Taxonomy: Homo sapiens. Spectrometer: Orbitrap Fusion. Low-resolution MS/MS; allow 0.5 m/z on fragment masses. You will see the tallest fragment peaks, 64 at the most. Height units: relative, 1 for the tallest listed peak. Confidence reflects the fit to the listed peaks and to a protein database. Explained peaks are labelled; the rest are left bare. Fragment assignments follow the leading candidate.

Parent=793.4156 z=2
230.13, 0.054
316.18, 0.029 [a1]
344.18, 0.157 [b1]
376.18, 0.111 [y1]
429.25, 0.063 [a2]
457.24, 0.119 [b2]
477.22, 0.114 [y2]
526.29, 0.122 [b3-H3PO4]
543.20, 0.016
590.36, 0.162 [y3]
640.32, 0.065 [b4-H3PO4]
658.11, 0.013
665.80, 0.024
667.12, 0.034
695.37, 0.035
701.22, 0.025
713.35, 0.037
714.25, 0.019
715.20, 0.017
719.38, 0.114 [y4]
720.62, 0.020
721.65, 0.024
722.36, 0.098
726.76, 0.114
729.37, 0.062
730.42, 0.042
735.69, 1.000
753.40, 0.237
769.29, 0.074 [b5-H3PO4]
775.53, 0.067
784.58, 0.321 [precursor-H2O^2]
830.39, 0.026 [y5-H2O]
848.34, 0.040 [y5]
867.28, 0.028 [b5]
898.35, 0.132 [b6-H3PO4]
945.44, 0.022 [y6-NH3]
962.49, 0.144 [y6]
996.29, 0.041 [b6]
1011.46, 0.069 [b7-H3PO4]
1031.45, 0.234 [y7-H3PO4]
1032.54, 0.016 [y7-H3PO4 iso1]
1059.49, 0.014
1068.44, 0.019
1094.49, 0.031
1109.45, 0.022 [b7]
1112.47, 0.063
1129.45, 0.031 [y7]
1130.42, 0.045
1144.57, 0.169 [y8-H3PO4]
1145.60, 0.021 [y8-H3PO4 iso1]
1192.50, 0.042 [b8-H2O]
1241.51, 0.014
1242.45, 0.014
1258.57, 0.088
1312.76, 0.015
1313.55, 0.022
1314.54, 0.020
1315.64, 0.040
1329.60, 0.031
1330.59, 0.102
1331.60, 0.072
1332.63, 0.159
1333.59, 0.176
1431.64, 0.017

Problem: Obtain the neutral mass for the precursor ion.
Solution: The expression (m/z − 1.00728) × 2 evaluates to 1584.817 Da.

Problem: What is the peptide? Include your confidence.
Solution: [TMT6plex]-NLS[Phospho]NEELTK[TMT6plex]
Confidence: 0.99

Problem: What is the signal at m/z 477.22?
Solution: The ion y2 gives the peak at m/z 477.22; it corresponds to the last 2 residues (TK), charge 1+.